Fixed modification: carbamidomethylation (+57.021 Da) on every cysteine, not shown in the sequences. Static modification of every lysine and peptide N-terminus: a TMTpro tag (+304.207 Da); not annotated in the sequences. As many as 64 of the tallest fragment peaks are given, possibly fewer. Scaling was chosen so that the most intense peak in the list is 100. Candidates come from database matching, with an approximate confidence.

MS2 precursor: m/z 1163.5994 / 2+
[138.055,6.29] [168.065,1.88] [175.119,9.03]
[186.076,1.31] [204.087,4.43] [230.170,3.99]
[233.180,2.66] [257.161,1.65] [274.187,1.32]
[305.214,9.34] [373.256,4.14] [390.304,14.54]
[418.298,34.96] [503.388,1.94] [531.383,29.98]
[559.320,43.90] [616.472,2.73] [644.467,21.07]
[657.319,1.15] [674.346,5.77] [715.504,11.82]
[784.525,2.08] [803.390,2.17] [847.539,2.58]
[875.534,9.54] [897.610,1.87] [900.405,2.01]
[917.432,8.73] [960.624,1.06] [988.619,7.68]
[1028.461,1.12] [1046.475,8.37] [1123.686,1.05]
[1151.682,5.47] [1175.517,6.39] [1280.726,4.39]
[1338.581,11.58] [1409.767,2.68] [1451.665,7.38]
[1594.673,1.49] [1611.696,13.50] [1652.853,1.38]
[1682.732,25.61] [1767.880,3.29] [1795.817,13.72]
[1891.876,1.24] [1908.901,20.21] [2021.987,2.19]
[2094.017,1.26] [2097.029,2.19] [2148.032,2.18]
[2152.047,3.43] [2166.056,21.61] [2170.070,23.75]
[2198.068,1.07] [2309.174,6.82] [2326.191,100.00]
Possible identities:
1. ILIACLYEENEDGEVVR - 0.99
PTMs: only the fixed ones
Monoisotopic mass: 2325.1847 Da
Share of listed intensity explained: 84%
Bond coverage: 15 of 16
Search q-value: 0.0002
From protein: Vesicular inhibitory amino acid transporter (Slc32a1, O35458)
Residues: 165-181
Protein's organism: Rattus norvegicus
Measured neutral mass: 2325.184 Da
Residues the ladder does not order: G13-E14
Annotation: 175.119: y(1); 257.161: y(2)-NH3; 274.187: y(2); 305.214: intact tag; 373.256: y(3); 390.304: a(1); 418.298: b(1); 503.388: a(2); 531.383: b(2); 559.320: y(5); 616.472: a(3); 644.467: b(3); 657.319: y(6)-NH3; 674.346: y(6); 715.504: b(4); 803.390: y(7); 847.539: a(5); 875.534: b(5); 900.405: y(8)-NH3; 917.432: y(8); 960.624: a(6); 988.619: b(6); 1028.461: y(9)-H2O; 1046.475: y(9); 1123.686: a(7); 1151.682: b(7); 1175.517: y(10); 1280.726: b(8); 1338.581: y(11); 1409.767: b(9); 1451.665: y(12); 1594.673: y(13)-NH3; 1611.696: y(13); 1652.853: b(11); 1682.732: y(14); 1767.880: b(12); 1795.817: y(15); 1891.876: y(16)-NH3; 1908.901: y(16); 2326.191: parent

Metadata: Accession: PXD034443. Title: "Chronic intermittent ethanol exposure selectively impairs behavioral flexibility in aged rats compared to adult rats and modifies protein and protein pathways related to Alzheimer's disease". The sample was sourced from Rattus norvegicus. Conditions of this sample: material: hippocampus; time: aged (70 weeks old at start); tmt mix: ethanol gavage and water gavage rats; fraction: 1. Digestion was done with trypsin. Instrument of acquisition: Q Exactive HF.